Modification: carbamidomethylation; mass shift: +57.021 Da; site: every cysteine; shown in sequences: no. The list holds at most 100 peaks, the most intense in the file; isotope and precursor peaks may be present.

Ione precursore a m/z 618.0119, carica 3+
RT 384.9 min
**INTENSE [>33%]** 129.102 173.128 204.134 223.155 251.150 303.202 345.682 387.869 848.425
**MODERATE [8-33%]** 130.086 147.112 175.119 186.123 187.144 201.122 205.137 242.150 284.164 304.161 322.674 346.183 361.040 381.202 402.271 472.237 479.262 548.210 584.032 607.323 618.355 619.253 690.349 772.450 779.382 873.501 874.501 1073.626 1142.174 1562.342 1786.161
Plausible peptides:
* HLLDQTASLTEQIVVGK: high, 99%
Elemental formula: C81H138N22O27
Cleavages seen: 10 of 16
Source protein: Dolichyl-diphosphooligosaccharide--protein glycosyltransferase subunit 1 (TRIADDRAFT_56383, B3RXZ4)
Precursor neutral mass: 1851.014 Da
Stretches of unproven order: H1-L2, L3-D4, T6-A7, S8-L9, E11-I13
Peak assignments: 129.102 y1-H2O | 130.086 y1-NH3 | 147.112 y1 | 173.128 int. SL-CO | 186.123 y2-H2O | 201.122 int. SL | 204.134 y2 | 205.137 y2 isotope | 223.155 a2 | 242.150 int. QI | 251.150 b2 | 303.202 y3 | 304.161 b5 2+ | 345.682 b6-H2O 2+ | 346.183 b6-H2O 2+ isotope | 381.202 b7-H2O 2+ | 402.271 y4 | 472.237 int. LTEQ | 479.262 b4 | 607.323 b5 | 690.349 b6-H2O | 772.450 y7 | 848.425 b8-H2O | 873.501 y8 | 874.501 y8 isotope | 1073.626 y10

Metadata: Source species: Trichoplax sp. H2. The sample: material: whole animals. Digestion was done with trypsin. Spectra from Q Exactive, fragmentation method HCD.